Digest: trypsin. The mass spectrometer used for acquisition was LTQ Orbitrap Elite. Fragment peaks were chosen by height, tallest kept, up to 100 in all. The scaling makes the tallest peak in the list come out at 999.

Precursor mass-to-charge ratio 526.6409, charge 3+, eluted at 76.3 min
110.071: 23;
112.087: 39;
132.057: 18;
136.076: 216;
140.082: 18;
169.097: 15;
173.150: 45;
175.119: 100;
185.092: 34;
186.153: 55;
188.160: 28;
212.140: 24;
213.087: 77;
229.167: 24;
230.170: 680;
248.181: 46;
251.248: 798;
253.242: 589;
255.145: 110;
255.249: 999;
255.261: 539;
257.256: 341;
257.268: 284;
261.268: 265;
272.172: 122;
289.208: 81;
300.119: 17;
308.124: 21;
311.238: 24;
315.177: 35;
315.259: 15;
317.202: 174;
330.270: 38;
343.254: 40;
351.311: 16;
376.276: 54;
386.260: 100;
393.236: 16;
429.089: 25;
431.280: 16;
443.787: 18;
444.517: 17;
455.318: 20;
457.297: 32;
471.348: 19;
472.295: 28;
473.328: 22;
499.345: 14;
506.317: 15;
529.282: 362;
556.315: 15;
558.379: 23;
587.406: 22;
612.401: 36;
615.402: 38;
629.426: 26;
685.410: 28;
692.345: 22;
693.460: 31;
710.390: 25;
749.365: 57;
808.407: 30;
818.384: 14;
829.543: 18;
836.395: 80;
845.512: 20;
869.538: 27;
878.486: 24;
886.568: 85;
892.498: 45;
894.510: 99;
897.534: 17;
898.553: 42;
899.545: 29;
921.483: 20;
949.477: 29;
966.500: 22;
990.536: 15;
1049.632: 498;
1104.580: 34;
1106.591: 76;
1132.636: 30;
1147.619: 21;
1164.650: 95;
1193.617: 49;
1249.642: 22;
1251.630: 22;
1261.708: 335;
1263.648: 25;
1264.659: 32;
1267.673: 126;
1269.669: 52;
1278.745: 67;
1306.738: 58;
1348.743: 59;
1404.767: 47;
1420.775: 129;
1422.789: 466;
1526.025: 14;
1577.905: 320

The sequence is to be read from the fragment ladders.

Precursor m/z 526.6409, charge 3+, neutral mass 1576.901 Da.

We read the y series from the C-terminus, starting from water plus a proton (19.018):
y1 175.119: +156.101 = R
y2 272.172: +97.053 = P
y3 629.426: +357.254 = K(+229.16)
y5 829.543: +200.117 = tentatively L/I + S, or T + V, order unknown
y6 886.568: +57.025 = G
y7 1049.632: +163.064 = Y
y8 1164.650: +115.018 = D
y9 1261.708: +97.058 = P
Step from the last y ion to MH+: 316.20 = S with the terminal +229.16

b ions read from the N-terminal end; the starting point is a proton (1.007):
b1 317.202: +316.195 = S with the terminal +229.16
b3 529.282: +212.080 = tentatively D + P, order unknown
b4 692.345: +163.063 = Y
b5 749.365: +57.020 = G
b6 836.395: +87.030 = S
b7 949.477: +113.082 = L/I
b8 1306.738: +357.261 = K(+229.16)
(MH+ - H2O) less the final b ion: 253.16 = tentatively P + R, order unknown

The matching peptide is [+229.1629]-SPDYGSLK[+229.1629]PR; 1576.898 Da is its calculated mass. The mass differences alone cannot distinguish L from I.

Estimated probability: 0.99
Peak annotations: Imm-R-NH3 = 112.09, Imm-Y = 136.08, y1 = 175.12, cleaved tag = 230.17, y2-NH3 = 255.15, y2 = 272.17, a1 = 289.21, int(YGS) = 308.12, b1 = 317.20, a2 = 386.26, y6(2+) = 443.79, b3 = 529.28, int(SLK[+229.1629]) = 558.38, y3-NH3 = 612.40, int(GSLK[+229.1629]) = 615.40, y3 = 629.43, b4 = 692.35, b5 = 749.37, a6 = 808.41, b6-H2O = 818.38, y5 = 829.54, b6 = 836.40, y6-NH3 = 869.54, y6 = 886.57, a7 = 921.48, b7 = 949.48, y7 = 1049.63, y8-NH3 = 1147.62, y8 = 1164.65, y9 = 1261.71, a8 = 1278.75, b8 = 1306.74, precursor = 1577.91